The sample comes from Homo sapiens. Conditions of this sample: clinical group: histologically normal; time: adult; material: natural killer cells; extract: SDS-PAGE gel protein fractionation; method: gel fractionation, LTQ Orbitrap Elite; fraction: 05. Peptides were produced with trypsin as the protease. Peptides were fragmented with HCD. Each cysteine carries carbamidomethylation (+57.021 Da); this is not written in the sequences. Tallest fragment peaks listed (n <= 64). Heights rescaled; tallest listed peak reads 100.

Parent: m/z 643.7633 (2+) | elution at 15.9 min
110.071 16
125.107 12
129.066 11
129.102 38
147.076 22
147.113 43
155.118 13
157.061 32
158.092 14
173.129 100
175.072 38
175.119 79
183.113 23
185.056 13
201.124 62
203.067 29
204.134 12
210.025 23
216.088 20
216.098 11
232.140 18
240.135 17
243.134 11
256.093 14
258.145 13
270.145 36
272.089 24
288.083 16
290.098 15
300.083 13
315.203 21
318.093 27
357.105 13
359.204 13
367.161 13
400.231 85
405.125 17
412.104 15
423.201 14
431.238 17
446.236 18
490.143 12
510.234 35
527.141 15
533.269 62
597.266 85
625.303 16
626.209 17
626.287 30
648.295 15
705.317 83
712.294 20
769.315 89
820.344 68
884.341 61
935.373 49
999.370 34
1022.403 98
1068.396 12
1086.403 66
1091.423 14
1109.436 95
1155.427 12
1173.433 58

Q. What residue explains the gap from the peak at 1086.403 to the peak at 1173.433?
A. Here the gap is 87.030, a match for serine (S) with its residue mass of 87.032.

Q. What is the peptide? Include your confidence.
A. {"LSSDDGDSSTM(+15.99)R": 0.99}

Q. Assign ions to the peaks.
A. 158.092 y1-NH3, 173.129 a2, 175.119 y1, 183.113 b2-H2O, 201.124 b2, 270.145 b3-H2O, 272.089 int SSD-H2O, 288.083 int DDG, 290.098 int SSD, 300.083 int SDD-H2O, 318.093 int SDD, 359.204 y3-CH4SO, 405.125 int SSDD, 423.201 y3, 446.236 y4-CH4SO, 510.234 y4, 533.269 y5-CH4SO, 597.266 y5, 648.295 y6-CH4SO, 705.317 y7-CH4SO, 712.294 y6, 769.315 y7, 820.344 y8-CH4SO, 884.341 y8, 935.373 y9-CH4SO, 999.370 y9, 1022.403 y10-CH4SO, 1068.396 y10-H2O, 1086.403 y10, 1109.436 y11-CH4SO, 1155.427 y11-H2O, 1173.433 y11

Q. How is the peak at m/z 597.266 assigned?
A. The signal at m/z 597.266 is annotated y5: the last 5 residues (SSTMR), charge 1+.